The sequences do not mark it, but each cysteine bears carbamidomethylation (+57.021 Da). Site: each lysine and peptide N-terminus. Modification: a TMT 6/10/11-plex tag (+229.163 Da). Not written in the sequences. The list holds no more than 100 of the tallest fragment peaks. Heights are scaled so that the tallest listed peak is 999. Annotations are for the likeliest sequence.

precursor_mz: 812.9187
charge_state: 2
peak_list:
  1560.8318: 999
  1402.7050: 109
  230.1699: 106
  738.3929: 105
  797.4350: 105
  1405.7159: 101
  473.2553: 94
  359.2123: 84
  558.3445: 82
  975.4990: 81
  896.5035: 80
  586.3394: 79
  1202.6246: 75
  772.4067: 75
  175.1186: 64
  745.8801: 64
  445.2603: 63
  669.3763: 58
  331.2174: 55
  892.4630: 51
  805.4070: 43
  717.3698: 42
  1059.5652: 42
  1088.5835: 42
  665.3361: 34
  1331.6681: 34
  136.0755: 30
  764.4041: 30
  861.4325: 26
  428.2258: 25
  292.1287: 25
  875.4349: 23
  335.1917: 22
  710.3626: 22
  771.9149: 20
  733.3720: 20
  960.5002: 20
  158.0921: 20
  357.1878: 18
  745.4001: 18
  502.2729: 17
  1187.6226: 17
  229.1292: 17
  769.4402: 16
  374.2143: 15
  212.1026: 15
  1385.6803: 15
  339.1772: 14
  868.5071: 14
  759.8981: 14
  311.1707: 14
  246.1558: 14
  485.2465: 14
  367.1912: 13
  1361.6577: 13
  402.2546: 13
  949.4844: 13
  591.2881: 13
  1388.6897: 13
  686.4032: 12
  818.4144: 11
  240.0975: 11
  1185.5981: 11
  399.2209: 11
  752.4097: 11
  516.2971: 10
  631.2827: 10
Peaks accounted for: 175.1186 [y(1) +R] | 246.1558 [y(2) +A] | 374.2143 [y(3) +Q] | 502.2729 [y(4) +Q] | 665.3361 [y(5) +Y] | 764.4041 [y(6) +V] | 892.4630 [y(7) +Q] | 359.2123 [b(1) +E] | 473.2553 [b(2) +N] | 586.3394 [b(3) +L] | 733.3720 [b(4) +M[Oxidation]] | 861.4325 [b(5) +Q] | 960.5002 [b(6) +V] | 158.0921 [y(1)-NH3] | 229.1292 [y(2)-NH3] | 357.1878 [y(3)-NH3] | 485.2465 [y(4)-NH3] | 875.4349 [y(7)-NH3] | 975.4990 [y(8)-CH4SO] | 1088.5835 [y(9)-CH4SO] | 1202.6246 [y(10)-CH4SO] | 669.3763 [b(4)-CH4SO] | 797.4350 [b(5)-CH4SO] | 896.5035 [b(6)-CH4SO] | 1059.5652 [b(7)-CH4SO] | 1187.6226 [b(8)-CH4SO] | 331.2174 [a(1)] | 445.2603 [a(2)] | 558.3445 [a(3)] | 136.0755 [Imm-Y] | 230.1699 [tag ion]
Best hit: ENLM[Oxidation]QVYQQAR
Estimated probability: 99%
Modifications: oxidation on M4
Formula: C66[13C]4H114N19[15N]O22S
Theoretical neutral mass: 1623.8242 Da
Bonds covered: 10 of 10
Neutral mass: 1623.823 Da
Specificity: one end was not made by the enzyme
Residues the ladder does not order: none

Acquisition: Proteolytic enzyme: trypsin. The experiment used Orbitrap Fusion Lumos as its mass spectrometer.